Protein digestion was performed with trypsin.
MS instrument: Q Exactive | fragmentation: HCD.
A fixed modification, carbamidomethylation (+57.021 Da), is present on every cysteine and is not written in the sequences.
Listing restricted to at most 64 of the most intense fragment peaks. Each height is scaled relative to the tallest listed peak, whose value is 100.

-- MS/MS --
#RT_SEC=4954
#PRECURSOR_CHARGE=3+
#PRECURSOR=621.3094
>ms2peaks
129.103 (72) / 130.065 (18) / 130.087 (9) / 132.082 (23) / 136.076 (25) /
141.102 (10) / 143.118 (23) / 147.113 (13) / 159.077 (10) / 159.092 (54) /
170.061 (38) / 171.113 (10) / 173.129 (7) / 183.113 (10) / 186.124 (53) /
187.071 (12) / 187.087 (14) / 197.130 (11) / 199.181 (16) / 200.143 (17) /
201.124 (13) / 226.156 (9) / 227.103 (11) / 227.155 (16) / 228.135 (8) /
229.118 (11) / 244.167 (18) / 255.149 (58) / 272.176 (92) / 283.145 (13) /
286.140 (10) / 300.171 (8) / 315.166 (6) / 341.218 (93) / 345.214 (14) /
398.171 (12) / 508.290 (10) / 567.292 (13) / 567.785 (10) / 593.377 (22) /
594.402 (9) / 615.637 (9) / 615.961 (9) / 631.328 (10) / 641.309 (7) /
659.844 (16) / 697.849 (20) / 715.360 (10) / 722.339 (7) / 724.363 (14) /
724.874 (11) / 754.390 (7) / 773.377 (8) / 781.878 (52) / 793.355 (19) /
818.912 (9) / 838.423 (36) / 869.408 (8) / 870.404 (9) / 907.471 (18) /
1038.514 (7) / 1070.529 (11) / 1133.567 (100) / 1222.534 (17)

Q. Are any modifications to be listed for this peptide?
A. No, none to report.

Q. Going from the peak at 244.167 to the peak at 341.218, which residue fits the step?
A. That is a gap of 97.051, so it matches proline (P) (residue mass 97.053).

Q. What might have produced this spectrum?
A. WIDEGKPEYQFQPPK (prob. 99%)

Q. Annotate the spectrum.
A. 1133.567 [y9]; 341.218 [y3]; 272.176 [a2]; 129.103 [y1-H2O]; 159.092 [imm. W]; 186.124 [int(GK)]; 781.878 [y13++]; 838.423 [y14++]; 136.076 [imm. Y]; 793.355 [int(PEYQFQ)]; 907.471 [y7]; 244.167 [y2]; 659.844 [y11++]; 724.363 [y12++]; 147.113 [y1]; 567.292 [y9++]; 201.124 [int(ID-CO)]; 187.071 [int(EG)]; 227.103 [int(PE)]; 229.118 [int(ID)]; 715.360 [y12-H2O++]; 631.328 [y10++]; 159.077 [int(EG-CO)]; 171.113 [y3++]; 226.156 [y2-H2O]; 130.087 [y1-NH3]; 615.637 [prec-NH3+++]; 300.171 [b2]; 315.166 [int(EGK)]

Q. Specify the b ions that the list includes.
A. b2.

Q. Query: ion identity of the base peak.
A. The peak at m/z 1133.567 comes from y9, that is, the last 9 residues (PEYQFQPPK), charge 1+.